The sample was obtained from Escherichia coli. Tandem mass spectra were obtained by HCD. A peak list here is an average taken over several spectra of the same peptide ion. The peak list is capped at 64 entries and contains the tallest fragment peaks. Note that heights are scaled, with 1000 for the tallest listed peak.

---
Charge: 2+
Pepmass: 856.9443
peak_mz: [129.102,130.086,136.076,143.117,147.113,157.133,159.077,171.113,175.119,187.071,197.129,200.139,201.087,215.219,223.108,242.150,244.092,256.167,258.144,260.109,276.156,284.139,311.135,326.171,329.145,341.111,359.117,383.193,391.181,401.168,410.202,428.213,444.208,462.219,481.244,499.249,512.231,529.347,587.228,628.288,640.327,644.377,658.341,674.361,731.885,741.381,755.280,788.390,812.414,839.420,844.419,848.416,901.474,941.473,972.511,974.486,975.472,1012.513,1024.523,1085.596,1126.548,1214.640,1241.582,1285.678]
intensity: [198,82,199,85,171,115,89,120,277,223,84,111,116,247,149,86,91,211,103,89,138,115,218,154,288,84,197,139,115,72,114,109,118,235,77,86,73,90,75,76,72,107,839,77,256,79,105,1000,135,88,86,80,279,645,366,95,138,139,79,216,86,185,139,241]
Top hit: EAQVAELAIPTAQSQ[Deamidated]R - 75%; EAQVAELAIPTAQ[Deamidated]SQR - 15%; EAQVAELAIPTAESQR - 5%
Annotated peaks under the best match: 175.119 [y1+], 201.087 [b2+], 311.135 [b3-H2O+], 329.145 [b3+], 410.202 [b4-H2O+], 428.213 [b4+], 481.244 [b5-H2O+], 499.249 [b5+], 628.288 [b6+], 741.381 [b7+], 788.390 [y7+], 812.414 [b8+], 901.474 [y8+], 972.511 [y9+], 1085.596 [y10+], 1214.640 [y11+], 1285.678 [y12+]